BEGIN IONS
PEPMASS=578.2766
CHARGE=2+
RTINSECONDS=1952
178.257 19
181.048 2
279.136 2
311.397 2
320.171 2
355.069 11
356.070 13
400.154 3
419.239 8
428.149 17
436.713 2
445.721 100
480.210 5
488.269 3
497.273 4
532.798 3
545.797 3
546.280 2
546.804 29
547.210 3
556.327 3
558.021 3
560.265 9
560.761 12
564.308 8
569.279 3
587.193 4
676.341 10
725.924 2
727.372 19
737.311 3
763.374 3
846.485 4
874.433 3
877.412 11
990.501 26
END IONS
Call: RYVEQSNLM(+15.99) [0.99]
Error: -0.3 ppm | Intensity explained: 20% | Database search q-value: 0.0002 | Species: Homo sapiens | Measured neutral mass: 1154.539 Da | Stretches of unproven order: R1-Y2, E4-Q5
Labelled peaks: {"y2 +LM(+15.99)": 279.136, "y4 +SN": 480.210, "y6 +EQ": 737.311, "b2 +RY": 320.171, "b3 +V": 419.239, "b5 +EQ": 676.341, "b6 +S": 763.374, "b7 +N": 877.412, "b8 +L": 990.501}

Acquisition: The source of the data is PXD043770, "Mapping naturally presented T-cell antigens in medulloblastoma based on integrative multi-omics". Organism: Homo sapiens. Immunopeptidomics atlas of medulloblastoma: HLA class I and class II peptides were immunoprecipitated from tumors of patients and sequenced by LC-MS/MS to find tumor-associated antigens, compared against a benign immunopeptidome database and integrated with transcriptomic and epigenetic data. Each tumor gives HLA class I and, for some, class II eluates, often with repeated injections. Experimental condition: material: brain tumor tissue; clinical group: medulloblastoma; extract: HLA class I immunoprecipitation (W6/32). The peptides were analyzed without enzymatic digestion. Mass spectrometer: Orbitrap Fusion Lumos. Fragmentation method: CID.